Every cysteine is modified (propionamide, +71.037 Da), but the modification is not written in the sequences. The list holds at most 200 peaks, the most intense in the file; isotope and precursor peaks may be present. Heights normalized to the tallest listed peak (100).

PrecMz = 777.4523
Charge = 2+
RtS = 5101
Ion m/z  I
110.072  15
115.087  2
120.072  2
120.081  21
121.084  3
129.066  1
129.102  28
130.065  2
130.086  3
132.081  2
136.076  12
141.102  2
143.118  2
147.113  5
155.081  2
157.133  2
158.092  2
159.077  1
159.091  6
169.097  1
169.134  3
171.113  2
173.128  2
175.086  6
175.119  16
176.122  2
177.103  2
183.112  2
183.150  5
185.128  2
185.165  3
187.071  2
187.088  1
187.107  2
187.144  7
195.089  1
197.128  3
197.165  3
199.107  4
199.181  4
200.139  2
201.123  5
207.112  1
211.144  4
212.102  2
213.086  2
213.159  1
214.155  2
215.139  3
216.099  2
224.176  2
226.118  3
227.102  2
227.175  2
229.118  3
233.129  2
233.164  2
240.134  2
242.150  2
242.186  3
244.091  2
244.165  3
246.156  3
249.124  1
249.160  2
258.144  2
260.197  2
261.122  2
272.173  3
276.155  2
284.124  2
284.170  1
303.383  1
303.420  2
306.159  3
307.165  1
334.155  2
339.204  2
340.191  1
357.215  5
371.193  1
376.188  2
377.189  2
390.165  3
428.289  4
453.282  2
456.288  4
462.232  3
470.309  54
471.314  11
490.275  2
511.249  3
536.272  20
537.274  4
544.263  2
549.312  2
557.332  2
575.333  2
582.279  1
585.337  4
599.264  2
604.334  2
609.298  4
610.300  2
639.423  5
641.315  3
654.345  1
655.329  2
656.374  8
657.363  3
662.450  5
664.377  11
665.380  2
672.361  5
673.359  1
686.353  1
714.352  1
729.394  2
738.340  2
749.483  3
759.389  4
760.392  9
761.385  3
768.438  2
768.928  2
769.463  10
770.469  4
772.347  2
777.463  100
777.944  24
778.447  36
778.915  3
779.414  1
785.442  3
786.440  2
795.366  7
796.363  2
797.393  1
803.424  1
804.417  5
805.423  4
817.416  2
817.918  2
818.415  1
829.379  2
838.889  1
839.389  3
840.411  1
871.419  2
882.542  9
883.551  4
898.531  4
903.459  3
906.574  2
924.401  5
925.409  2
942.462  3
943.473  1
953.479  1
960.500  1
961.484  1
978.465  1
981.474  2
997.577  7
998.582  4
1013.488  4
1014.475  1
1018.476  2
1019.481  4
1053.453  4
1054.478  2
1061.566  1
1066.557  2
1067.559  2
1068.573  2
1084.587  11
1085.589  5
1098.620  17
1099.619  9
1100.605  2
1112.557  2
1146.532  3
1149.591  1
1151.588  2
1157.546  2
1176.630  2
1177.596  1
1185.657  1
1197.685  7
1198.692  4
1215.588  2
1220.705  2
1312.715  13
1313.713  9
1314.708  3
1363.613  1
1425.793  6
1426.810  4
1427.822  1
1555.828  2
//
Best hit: KLDVTDLLADPVVR (confidence 0.99)
Mods: none | Chemical formula: C69H120N18O22 | Share of listed intensity explained: 30% | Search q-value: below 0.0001 | From protein: Stearoyl-CoA desaturase 5 (SCD5, Q86SK9) | Residues: 173-186 | Observed mass: 1552.890 Da
Labelled peaks:
158.092	y_1-NH3
175.119	y_1
176.122	y_1 isotope
224.176	b_2-H2O
242.186	b_2
284.124	ADP internal
339.204	b_3-H2O
340.191	b_3-NH3
357.215	b_3
428.289	a_4
453.282	y_4-NH3
456.288	b_4
470.309	y_4
471.314	y_4 isotope
557.332	b_5
585.337	y_5
654.345	b_6-H2O
655.329	b_6-NH3
656.374	y_6
672.361	b_6
673.359	b_6 isotope
768.438	prec-H2O²⁺
768.928	prec-NH3²⁺
769.463	y_7
770.469	y_7 isotope
785.442	b_7
786.440	b_7 isotope
882.542	y_8
883.551	y_8 isotope
898.531	b_8
997.577	y_9
998.582	y_9 isotope
1067.559	b_10-NH3
1084.587	b_10
1085.589	b_10 isotope
1098.620	y_10
1099.619	y_10 isotope
1197.685	y_11
1198.692	y_11 isotope
1312.715	y_12
1313.713	y_12 isotope
1314.708	y_12 2nd isotope
1425.793	y_13

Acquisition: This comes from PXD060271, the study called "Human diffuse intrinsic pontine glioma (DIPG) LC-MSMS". The sample analysed here came from Homo sapiens. The protease here was trypsin. Instrument and fragmentation method: Q Exactive HF, HCD.